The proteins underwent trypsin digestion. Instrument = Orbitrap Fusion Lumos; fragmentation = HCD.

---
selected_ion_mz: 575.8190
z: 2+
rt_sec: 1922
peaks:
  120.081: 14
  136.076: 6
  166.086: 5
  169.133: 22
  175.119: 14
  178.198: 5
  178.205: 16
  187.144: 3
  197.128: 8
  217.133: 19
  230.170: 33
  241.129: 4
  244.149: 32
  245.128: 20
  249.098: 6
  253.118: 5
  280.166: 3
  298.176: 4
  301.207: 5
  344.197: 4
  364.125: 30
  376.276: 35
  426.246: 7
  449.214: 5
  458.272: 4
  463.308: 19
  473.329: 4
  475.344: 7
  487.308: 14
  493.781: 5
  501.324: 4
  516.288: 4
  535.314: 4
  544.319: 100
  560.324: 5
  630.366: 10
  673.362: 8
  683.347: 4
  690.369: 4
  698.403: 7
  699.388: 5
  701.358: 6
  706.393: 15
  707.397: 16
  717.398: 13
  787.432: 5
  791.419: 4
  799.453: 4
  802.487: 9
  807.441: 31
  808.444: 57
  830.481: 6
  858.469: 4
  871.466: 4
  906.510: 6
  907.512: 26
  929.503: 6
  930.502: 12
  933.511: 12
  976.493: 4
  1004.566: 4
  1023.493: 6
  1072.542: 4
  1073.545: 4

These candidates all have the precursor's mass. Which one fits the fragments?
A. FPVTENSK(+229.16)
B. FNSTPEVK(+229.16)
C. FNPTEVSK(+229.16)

Option A, FPVTENSK(+229.16). How many b and y ions does each candidate match? 7 for A, 3 for B and 2 for C.

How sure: 98%
Assigned peaks: 376.276 -> y1, 463.308 -> y2, 706.393 -> y4, 807.441 -> y5, 906.510 -> y6, 245.128 -> b2, 344.197 -> b3, 560.324 -> y3-NH3, 217.133 -> a2, 280.166 -> int(PVT-H2O), 298.176 -> int(PVT), 120.081 -> imm(F), 230.170 -> cleaved tag